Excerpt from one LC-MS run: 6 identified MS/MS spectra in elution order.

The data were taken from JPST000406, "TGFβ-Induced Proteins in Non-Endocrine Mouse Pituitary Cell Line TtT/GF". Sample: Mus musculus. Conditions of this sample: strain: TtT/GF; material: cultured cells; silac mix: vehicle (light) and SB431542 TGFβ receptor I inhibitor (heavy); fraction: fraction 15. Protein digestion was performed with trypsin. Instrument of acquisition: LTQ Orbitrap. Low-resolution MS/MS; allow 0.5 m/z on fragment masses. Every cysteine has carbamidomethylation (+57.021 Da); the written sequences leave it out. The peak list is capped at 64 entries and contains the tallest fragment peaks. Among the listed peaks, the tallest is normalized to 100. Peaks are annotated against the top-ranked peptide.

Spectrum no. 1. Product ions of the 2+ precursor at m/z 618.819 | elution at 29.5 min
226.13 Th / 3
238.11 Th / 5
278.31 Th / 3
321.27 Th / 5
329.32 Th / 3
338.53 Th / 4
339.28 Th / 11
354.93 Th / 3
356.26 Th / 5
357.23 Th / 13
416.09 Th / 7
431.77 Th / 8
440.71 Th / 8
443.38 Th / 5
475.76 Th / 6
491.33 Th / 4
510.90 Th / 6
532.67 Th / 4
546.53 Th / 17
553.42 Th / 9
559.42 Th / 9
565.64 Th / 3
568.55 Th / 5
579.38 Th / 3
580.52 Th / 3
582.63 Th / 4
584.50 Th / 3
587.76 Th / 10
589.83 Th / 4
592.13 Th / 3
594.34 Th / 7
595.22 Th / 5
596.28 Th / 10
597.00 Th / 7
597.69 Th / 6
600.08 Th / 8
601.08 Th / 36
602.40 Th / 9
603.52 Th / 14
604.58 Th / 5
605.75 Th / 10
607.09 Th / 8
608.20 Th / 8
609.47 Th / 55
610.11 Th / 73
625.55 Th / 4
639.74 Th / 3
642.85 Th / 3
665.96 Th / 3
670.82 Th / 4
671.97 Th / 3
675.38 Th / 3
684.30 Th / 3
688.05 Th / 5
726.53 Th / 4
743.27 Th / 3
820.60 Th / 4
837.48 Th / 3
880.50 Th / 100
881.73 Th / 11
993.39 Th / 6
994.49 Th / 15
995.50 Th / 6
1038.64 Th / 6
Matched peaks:
- 278.31: y(2) +PR(+6.02)
- 625.55: y(5) +PSY
- 726.53: y(6) +T
- 880.50: y(8) +PG
- 357.23: b(4)
- 431.77: y(8)-H2O++
- 559.42: y(11)-H2O++
- 238.11: b(3)-H2O
- 339.28: b(4)-H2O
- 594.34: b(7)-H2O
- 329.32: a(4)
- 610.11: parent-H2O++
Candidate peptides: {"TPGTPGTPSYPR(+6.02)": 0.99}
Share of listed intensity explained: 38%

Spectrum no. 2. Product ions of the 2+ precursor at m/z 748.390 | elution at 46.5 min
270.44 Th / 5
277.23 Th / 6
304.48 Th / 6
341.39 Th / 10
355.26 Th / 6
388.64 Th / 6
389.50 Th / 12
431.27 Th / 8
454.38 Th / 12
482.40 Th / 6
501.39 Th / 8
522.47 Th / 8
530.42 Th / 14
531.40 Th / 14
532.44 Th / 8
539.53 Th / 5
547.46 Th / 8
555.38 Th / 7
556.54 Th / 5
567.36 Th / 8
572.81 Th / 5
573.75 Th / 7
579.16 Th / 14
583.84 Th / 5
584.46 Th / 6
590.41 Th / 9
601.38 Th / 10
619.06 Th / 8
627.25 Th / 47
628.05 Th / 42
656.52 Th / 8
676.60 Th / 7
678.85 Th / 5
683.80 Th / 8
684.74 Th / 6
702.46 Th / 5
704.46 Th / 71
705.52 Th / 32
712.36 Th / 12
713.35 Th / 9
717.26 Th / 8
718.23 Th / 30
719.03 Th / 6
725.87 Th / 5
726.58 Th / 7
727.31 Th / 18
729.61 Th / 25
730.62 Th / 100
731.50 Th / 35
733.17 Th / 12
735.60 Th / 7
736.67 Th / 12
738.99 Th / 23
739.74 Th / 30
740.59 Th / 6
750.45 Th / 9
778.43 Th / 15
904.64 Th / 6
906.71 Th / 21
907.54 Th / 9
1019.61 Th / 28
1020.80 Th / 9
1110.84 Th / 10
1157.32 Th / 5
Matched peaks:
- 530.42: y(4)
- 778.43: y(6) +TF
- 906.71: y(7) +Q
- 1019.61: y(8) +L
- 579.16: y(9)++ +H
- 627.25: y(10)++ +P
- 590.41: b(6)
- 718.23: b(7) +Q
- 739.74: parent-H2O++
- 719.03: b(7) isotope
- 907.54: y(7) isotope
- 1020.80: y(8) isotope
Candidate peptides: {"GANPHLQTFTFTR(+6.02)": 0.99}
Share of listed intensity explained: 25%

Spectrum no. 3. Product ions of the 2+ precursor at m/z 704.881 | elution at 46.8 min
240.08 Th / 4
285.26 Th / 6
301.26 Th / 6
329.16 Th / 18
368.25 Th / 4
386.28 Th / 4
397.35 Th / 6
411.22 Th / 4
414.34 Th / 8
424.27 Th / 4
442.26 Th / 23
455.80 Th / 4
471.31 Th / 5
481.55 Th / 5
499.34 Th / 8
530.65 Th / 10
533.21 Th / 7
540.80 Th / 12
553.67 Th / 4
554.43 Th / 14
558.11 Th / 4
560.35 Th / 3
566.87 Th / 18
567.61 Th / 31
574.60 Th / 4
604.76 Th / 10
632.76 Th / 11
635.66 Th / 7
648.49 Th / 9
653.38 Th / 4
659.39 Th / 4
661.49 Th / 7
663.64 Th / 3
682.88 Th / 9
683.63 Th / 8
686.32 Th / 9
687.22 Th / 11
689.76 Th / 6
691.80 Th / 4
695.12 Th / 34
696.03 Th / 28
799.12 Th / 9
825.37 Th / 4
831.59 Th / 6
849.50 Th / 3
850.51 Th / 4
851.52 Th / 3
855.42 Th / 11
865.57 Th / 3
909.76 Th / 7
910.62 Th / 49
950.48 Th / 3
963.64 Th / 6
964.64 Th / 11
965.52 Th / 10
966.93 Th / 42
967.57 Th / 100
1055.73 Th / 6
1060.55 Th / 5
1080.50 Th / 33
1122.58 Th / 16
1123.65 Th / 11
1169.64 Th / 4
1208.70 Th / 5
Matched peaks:
- 554.43: y(5)
- 653.38: y(6) +V
- 910.62: y(8) +PC
- 455.80: y(8)++
- 967.57: y(9) +G
- 1080.50: y(10) +I
- 540.80: y(10)++
- 1208.70: y(12) +GA
- 604.76: y(12)++
- 648.49: y(13)++ +S
- 329.16: b(4)
- 442.26: b(5) +I
- 499.34: b(6) +G
- 855.42: b(9) +PCV
- 1055.73: b(11) +SL
- 1169.64: b(12) +N
- 950.48: y(9)-NH3
- 424.27: b(5)-H2O
- 301.26: a(4)
- 414.34: a(5)
- 471.31: a(6)
Candidate peptides: {"ISGAIGPCVSLNSK(+6.02)": 0.99}
Share of listed intensity explained: 46%

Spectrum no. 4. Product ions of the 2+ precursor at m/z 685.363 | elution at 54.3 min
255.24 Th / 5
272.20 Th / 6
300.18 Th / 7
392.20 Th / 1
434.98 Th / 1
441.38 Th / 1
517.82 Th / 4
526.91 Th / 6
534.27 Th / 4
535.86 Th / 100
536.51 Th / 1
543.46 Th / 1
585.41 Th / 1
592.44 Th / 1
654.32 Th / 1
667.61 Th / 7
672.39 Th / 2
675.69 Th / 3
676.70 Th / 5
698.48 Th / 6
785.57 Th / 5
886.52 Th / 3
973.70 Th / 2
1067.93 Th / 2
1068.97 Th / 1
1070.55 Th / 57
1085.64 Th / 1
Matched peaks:
- 698.48: y(6)
- 785.57: y(7) +S
- 886.52: y(8) +T
- 1070.55: y(10) +PS
- 535.86: y(10)++
- 300.18: b(2) +WL
- 672.39: b(6)
- 526.91: y(10)-H2O++
- 272.20: a(2)
Candidate peptides: {"WLPSTSPVTGYR(+6.02)": 0.99}
Share of listed intensity explained: 82%

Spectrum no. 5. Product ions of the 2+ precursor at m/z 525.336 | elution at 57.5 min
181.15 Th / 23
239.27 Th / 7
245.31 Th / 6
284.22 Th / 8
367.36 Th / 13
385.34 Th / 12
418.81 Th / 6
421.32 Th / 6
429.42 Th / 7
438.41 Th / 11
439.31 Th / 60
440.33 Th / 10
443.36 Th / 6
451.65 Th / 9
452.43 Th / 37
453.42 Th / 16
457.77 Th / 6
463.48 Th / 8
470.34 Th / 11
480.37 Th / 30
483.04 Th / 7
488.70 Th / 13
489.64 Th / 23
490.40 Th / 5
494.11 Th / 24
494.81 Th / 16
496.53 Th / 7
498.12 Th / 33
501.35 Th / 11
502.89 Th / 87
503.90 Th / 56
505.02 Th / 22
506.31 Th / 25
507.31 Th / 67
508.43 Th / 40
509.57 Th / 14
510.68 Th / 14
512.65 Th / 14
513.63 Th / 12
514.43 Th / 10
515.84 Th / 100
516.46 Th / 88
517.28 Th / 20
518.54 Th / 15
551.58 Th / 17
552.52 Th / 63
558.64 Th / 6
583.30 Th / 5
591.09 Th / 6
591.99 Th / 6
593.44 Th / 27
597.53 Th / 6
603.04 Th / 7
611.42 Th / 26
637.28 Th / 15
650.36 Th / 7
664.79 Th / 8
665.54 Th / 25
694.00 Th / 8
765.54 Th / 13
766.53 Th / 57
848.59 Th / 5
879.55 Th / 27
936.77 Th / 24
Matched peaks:
- 439.31: y(5)
- 552.52: y(6) +L
- 665.54: y(7) +I
- 766.53: y(8) +T
- 879.55: y(9) +I
- 936.77: y(10) +G
- 284.22: b(3) +IGI
- 385.34: b(4) +T
- 611.42: b(6) +IL
- 421.32: y(5)-H2O
- 367.36: b(4)-H2O
- 480.37: b(5)-H2O
- 593.44: b(6)-H2O
- 650.36: b(7)-H2O
- 515.84: parent-H2O++
- 440.33: y(5) isotope
Candidate peptides: {"IGITILGTGAK(+6.02)": 0.99}
Share of listed intensity explained: 36%

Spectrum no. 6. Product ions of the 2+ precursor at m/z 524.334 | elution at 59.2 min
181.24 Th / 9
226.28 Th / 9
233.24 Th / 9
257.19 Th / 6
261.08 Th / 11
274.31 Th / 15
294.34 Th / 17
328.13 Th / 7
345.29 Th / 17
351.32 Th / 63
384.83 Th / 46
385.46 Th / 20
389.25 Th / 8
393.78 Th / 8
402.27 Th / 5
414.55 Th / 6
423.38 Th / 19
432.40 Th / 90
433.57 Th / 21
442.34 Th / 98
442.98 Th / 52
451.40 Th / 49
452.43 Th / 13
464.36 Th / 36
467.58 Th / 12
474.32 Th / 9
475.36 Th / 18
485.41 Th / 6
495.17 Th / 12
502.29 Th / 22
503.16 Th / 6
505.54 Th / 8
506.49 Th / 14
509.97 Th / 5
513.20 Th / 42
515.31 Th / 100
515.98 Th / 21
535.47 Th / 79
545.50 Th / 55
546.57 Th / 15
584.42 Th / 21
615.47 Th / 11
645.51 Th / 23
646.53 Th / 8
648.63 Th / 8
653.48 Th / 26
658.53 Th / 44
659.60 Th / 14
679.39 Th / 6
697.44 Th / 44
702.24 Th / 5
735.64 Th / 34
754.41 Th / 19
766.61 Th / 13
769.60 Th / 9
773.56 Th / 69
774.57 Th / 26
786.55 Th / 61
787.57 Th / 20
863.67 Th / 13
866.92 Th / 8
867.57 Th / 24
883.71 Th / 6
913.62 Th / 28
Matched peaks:
- 181.24: y(1) +R(+6.02)
- 294.34: y(2) +L
- 351.32: y(3) +G
- 464.36: y(4) +L
- 535.47: y(5) +A
- 648.63: y(6) +L
- 735.64: y(7) +S
- 863.67: y(8) +Q
- 432.40: y(8)++
- 584.42: b(6)
- 697.44: b(7) +L
- 754.41: b(8) +G
- 867.57: b(9) +L
- 679.39: b(7)-H2O
- 485.41: a(5)
- 515.31: parent-H2O++
Candidate peptides: {"ALQSLALGLR(+6.02)": 0.99}
Share of listed intensity explained: 36%